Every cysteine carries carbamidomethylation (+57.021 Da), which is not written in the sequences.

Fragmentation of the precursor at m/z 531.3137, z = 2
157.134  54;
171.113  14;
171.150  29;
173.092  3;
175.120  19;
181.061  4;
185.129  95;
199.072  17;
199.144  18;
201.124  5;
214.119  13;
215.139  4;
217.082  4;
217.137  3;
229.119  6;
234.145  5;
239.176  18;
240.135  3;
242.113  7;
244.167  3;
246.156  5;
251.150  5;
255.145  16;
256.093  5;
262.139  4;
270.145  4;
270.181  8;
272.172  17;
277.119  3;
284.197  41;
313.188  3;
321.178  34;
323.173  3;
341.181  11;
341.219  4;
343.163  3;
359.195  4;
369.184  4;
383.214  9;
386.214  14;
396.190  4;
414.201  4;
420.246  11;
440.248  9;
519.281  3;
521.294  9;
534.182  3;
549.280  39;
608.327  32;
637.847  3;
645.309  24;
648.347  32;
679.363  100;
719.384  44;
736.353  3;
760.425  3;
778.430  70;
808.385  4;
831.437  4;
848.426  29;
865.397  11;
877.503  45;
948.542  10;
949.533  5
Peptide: LAVVASTVSSK
ID confidence: high, 99%
Mods: none; Calculated monoisotopic mass: 1060.6128 Da; Share of listed intensity explained: 58%; Bond coverage: 9 of 10; Order not shown by the fragments: S10-K11
Interpreted peaks: 679.363 [y7]; 185.129 [b2]; 778.430 [y8]; 157.134 [a2]; 877.503 [y9]; 284.197 [b3]; 321.178 [y3]; 608.327 [y6]; 171.150 [internal VV-CO]; 199.144 [internal VV]; 171.113 [internal AV]; 420.246 [y4]; 948.542 [y10]; 521.294 [y5]; 270.181 [internal AVV]; 201.124 [internal TV]; 234.145 [y2]; 359.195 [internal VAST]; 341.219 [internal AVVA]; 760.425 [y8-H2O]

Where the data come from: Digested with trypsin. Mass spectrometer used: Q Exactive.